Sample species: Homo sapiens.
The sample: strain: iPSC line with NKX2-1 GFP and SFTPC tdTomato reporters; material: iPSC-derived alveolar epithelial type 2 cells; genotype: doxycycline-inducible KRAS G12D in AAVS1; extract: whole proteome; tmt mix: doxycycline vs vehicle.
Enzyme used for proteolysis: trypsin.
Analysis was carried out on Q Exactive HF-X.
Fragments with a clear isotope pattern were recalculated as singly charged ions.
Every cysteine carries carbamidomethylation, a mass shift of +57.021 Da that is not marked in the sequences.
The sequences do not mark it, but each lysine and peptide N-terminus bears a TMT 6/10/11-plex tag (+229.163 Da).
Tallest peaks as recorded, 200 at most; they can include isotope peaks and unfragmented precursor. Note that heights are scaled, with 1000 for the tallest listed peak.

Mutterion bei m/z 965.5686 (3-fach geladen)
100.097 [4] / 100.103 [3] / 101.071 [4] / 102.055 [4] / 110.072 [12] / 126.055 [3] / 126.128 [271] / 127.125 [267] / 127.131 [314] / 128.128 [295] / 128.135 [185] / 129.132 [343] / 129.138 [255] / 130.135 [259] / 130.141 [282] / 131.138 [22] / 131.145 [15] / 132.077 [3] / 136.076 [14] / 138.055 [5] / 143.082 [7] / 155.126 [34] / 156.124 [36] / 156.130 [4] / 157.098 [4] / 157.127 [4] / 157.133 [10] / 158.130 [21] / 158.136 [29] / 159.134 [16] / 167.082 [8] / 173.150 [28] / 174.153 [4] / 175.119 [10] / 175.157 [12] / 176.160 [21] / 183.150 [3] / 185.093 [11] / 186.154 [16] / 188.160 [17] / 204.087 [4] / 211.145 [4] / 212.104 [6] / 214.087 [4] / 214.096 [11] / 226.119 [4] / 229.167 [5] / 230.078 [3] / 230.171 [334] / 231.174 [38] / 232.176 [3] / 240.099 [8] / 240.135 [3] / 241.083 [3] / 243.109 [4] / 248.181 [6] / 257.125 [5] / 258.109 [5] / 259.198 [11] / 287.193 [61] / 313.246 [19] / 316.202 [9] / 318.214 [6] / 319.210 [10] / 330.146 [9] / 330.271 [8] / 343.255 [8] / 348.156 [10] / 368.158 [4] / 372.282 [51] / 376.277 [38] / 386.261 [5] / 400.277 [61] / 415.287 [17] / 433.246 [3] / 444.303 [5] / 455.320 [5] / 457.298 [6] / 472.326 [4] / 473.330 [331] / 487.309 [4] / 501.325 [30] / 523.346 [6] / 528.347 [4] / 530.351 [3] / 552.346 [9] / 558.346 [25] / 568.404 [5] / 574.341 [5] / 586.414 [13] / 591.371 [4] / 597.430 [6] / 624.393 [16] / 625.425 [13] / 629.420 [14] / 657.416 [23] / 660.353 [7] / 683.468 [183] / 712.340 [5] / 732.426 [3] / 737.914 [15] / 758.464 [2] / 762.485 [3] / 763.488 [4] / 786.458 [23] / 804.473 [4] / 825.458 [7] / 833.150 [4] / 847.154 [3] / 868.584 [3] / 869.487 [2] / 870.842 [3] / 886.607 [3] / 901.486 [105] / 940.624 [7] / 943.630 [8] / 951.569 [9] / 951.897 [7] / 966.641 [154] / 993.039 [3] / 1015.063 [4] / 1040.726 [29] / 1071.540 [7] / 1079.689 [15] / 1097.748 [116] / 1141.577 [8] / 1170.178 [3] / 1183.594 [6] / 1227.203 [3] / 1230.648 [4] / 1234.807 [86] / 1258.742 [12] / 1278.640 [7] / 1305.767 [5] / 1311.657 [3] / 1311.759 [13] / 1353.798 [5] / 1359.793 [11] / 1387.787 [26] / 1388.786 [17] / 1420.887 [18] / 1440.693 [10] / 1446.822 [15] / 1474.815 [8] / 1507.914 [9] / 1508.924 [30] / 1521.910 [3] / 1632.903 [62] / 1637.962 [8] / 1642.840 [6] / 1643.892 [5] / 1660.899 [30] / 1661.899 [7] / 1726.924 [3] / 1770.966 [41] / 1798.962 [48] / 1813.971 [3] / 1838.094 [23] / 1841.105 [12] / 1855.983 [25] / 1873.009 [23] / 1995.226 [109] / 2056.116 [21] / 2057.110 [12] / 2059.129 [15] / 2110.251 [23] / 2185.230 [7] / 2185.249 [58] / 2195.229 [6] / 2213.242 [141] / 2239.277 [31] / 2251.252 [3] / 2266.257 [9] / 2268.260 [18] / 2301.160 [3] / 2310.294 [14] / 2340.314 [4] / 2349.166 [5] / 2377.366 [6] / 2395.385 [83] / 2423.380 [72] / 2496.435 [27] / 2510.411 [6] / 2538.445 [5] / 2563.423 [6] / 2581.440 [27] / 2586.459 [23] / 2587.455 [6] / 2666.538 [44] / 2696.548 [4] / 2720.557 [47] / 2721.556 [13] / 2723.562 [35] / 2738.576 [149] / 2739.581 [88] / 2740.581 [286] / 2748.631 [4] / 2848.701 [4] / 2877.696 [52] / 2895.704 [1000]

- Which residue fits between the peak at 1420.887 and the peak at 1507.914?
  The difference is 87.027, which corresponds to serine (S), residue mass 87.032.

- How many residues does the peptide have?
  Residues: 18.

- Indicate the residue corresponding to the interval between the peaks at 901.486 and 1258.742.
  They sit 357.256 apart, and that matches lysine (K) with a TMT 6/10/11-plex tag (residue mass 357.258).

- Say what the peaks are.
  m/z 376.28: y1 +K
m/z 473.33: y2 +P
m/z 586.41: y3 +L
m/z 683.47: y4 +P
m/z 1040.73: y5 +K
m/z 1097.75: y6 +G
m/z 1234.81: y7 +H
m/z 1420.89: y8 +W
m/z 1507.91: y9 +S
m/z 287.19: b1 +G
m/z 400.28: b2 +I
m/z 501.33: b3 +T
m/z 558.35: b4 +G
m/z 657.42: b5 +V
m/z 786.46: b6 +E
m/z 901.49: b7 +D
m/z 1258.74: b8 +K
m/z 1387.79: b9 +E
m/z 1474.82: b10 +S
m/z 737.91: b10^2
m/z 1660.90: b11 +W
m/z 455.32: y2-H2O
m/z 568.40: y3-H2O
m/z 2377.37: y15-NH3
m/z 2195.23: b14-NH3
m/z 259.20: a1
m/z 372.28: a2
m/z 530.35: a4
m/z 629.42: a5
m/z 758.46: a6
m/z 1359.79: a9
m/z 1446.82: a10
m/z 1632.90: a11
m/z 552.35: internal-HGK
m/z 574.34: internal-KES
m/z 625.43: internal-GKPL
m/z 102.06: E immonium
m/z 110.07: H immonium
m/z 230.17: cleaved tag
m/z 126.13: tag reporter
m/z 127.13: tag reporter
m/z 127.13: tag reporter
m/z 128.13: tag reporter
m/z 128.14: tag reporter
m/z 129.13: tag reporter
m/z 129.14: tag reporter
m/z 130.14: tag reporter
m/z 130.14: tag reporter
m/z 131.14: tag reporter
m/z 131.15: tag reporter
m/z 231.17: cleaved tag+i
m/z 232.18: cleaved tag+2i
m/z 1388.79: b9+i
m/z 1661.90: b11+i

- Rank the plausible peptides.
  1. GITGVEDKESWHGKPLPK (99%)

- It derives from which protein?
  Transketolase (TKT, P29401), residues 247 to 264.

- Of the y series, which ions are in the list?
  y1, y2, y3, y4, y5, y6, y7, y8 and y9.

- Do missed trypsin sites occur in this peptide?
  The missed-cleavage count is 1, with no cut after K8.

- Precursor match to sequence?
  The deviation from the calculated m/z of 965.5685 is +0.1 ppm.